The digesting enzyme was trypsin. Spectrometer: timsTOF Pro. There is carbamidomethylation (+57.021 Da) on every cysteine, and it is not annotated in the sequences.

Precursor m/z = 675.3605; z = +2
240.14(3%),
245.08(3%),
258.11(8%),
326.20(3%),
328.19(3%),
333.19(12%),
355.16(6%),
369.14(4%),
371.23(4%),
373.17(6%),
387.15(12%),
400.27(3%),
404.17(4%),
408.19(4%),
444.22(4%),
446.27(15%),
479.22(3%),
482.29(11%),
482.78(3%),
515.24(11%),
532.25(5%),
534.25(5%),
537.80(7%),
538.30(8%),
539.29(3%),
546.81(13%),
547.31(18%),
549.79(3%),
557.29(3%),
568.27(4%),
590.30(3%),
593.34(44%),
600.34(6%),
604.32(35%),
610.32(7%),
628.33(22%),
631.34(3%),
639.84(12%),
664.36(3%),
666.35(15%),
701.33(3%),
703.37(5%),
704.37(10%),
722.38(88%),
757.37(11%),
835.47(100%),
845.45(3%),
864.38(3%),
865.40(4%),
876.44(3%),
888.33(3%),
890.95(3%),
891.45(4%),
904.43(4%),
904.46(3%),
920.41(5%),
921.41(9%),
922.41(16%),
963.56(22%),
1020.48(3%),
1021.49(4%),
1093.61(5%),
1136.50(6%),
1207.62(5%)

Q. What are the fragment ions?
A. y3 +TGR 333.19, y4 +L 446.27, y5 +F 593.34, y6 +E 722.38, y7 +I 835.47, y8 +K 963.56, y8^2 482.29, y9^2 +E 546.81, y10 +D 1207.62, y10^2 604.32, y11^2 +A 639.84, b3 +AAD 258.11, b4 +E 387.15, b5 +K 515.24, b6 +I 628.33, b7 +E 757.37, b8 +F 904.43, y6-H2O 704.37, y9-H2O^2 537.80, y9-NH3^2 538.30, b4-H2O 369.14, b6-H2O 610.32, b8-NH3^2 444.22, a6 600.34, a8 876.44, prec-H2O^2 666.35, internal-DE 245.08, internal-EKI 371.23, internal-DEK 373.17

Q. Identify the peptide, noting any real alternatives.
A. AADEKIEFLTGR
How sure: 99%

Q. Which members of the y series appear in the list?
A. y3, y4, y5, y6, y7, y8, y9, y10 and y11.

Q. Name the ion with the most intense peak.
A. m/z 835.47: y7, the last 7 residues (IEFLTGR), charge 1+.